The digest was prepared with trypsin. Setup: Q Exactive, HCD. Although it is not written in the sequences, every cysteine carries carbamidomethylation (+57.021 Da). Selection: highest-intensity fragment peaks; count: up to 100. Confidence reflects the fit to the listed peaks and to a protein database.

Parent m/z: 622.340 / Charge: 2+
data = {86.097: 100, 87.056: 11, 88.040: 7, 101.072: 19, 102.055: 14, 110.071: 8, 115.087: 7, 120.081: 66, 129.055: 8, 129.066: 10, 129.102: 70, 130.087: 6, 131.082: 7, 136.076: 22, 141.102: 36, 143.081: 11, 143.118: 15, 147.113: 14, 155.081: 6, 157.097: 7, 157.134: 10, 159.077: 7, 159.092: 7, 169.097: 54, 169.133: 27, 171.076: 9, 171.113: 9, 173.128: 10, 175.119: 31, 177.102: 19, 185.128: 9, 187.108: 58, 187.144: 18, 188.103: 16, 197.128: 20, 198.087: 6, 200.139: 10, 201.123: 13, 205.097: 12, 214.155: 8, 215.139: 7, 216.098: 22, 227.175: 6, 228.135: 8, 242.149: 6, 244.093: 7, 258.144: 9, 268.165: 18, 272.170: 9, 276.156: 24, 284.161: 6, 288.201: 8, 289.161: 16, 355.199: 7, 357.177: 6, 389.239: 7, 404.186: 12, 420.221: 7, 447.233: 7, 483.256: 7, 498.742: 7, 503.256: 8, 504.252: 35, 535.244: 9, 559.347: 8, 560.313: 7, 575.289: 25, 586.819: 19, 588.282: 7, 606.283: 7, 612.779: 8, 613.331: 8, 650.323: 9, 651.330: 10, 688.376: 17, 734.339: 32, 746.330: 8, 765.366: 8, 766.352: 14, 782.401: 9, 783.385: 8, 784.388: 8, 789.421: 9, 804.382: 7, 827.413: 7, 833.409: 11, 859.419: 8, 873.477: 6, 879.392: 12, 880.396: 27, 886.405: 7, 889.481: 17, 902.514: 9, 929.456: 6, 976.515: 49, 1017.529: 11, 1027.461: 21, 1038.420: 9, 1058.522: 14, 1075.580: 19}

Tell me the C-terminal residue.
Glutamate (E).

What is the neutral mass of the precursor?
1242.665 Da. Working: subtract the proton mass 1.00728 from the m/z, then multiply by 2.

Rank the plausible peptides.
APVSGAAMGLIKE
Probability correct: 0.99

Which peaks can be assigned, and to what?
86.097: imm. L/I, 169.097: b2, 976.515: y10, 141.102: a2, 276.156: y2, 216.098: internal SGA, 1075.580: y11, 586.819: y12^2, 268.165: b3, 889.481: y9, 102.055: imm. E, 258.144: y2-H2O, 613.331: parent-H2O^2, 559.347: y5, 389.239: y3, 355.199: b4, 483.256: b6, 198.087: internal SGA-H2O, 284.161: internal PVS

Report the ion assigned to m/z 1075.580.
m/z 1075.580 is assigned as y11, that is, the last 11 residues (VSGAAMGLIKE), charge 1+.

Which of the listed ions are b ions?
b2, b3, b4 and b6.

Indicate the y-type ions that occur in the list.
y2, y3, y5, y9, y10, y11 and y12.